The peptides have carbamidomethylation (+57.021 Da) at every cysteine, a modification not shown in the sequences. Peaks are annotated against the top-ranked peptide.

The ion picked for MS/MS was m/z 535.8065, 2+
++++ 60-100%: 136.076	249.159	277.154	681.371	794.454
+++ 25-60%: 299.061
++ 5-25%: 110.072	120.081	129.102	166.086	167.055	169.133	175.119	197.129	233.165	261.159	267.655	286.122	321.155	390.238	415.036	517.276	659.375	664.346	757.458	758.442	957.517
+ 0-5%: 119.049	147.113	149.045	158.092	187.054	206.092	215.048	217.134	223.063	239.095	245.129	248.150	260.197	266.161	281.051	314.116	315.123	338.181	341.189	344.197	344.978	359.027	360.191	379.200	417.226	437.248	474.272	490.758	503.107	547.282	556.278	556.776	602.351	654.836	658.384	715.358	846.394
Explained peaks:
175.119  y1
338.181  y2
437.248  y3
267.655  y4²⁺
681.371  y5
341.189  y5²⁺
794.454  y6
957.517  y7
277.154  b2
390.238  b3
158.092  y1-NH3
321.155  y2-NH3
517.276  y4-NH3
664.346  y5-NH3
249.159  a2
169.133  int(PV-CO)
197.129  int(PV)
217.134  int(FP-CO)
233.165  int(IF-CO)
245.129  int(FP)
261.159  int(IF)
344.197  int(FPV)
360.191  int(PVY)
120.081  imm(F)
136.076  imm(Y)
Leading candidate: LYIFPVYR
Estimated confidence: 99%
Modifications: none | Formula: C55H79N11O11 | Calculated mass: 1069.5961 Da | Error: +2.2 ppm | Bond coverage: 7 of 7 | Protein: Alpha-N-acetylneuraminide alpha-2,8-sialyltransferase (ST8SIA1, Q92185) | Residues: 43-50 | Organism: Homo sapiens | Observed mass: 1069.598 Da

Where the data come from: This one is from Homo sapiens. MS2 fragmentation method: HCD.